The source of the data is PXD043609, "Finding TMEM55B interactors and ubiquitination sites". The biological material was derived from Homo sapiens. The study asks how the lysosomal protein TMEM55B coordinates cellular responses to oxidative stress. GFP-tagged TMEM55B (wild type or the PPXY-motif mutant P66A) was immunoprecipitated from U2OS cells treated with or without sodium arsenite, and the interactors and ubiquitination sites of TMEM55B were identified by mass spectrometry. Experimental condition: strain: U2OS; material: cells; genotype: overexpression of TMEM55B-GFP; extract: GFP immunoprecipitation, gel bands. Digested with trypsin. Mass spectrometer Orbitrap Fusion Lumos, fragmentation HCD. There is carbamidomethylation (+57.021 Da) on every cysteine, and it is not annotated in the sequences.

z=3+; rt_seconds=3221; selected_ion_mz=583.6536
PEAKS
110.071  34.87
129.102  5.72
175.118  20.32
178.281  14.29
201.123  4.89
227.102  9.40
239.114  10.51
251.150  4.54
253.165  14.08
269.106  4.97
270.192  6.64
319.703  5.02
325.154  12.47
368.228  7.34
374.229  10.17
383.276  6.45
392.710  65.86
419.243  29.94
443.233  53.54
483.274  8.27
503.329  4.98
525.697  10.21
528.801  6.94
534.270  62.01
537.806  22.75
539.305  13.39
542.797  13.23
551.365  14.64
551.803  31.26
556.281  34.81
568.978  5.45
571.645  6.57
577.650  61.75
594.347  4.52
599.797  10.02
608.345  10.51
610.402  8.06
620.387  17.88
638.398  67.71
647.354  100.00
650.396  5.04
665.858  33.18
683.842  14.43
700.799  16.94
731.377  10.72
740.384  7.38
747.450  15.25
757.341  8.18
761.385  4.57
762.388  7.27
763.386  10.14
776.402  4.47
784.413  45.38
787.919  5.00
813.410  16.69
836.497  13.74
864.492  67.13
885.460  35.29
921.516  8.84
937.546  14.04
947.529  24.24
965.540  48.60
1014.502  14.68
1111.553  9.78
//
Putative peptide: LRLPASPETHLDMLR 99%
Modifications: none; Precursor mass error: -0.8 ppm; Backbone bonds with an ion: 12 of 14; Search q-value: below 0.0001; Protein: Receptor tyrosine-protein kinase erbB-2 (ERBB2, P04626); Species: Homo sapiens; Measured neutral mass: 1747.939 Da
Assignments: {"110.071": "Imm-H", "175.118": "y(1)", "227.102": "int(PE)", "239.114": "int(TH)", "251.150": "int(HL)", "253.165": "b(2)-NH3", "270.192": "b(2)", "319.703": "b(6)^2+", "368.228": "b(7)^2+", "383.276": "b(3)", "392.710": "y(6)^2+", "419.243": "y(3)", "443.233": "y(7)^2+", "483.274": "b(9)^2+", "534.270": "y(4)", "542.797": "b(10)-H2O^2+", "551.365": "b(5)", "551.803": "b(10)^2+", "556.281": "y(9)^2+", "577.650": "prec-H2O^3+", "599.797": "y(10)^2+", "608.345": "b(11)^2+", "610.402": "a(6)", "620.387": "b(6)-H2O", "638.398": "b(6)", "647.354": "y(5)", "665.858": "b(12)^2+", "683.842": "y(12)^2+", "731.377": "b(13)^2+", "740.384": "y(13)^2+", "784.413": "y(6)", "787.919": "b(14)^2+", "836.497": "a(8)", "864.492": "b(8)", "885.460": "y(7)", "937.546": "a(9)", "947.529": "b(9)-H2O", "965.540": "b(9)", "1014.502": "y(8)", "1111.553": "y(9)"}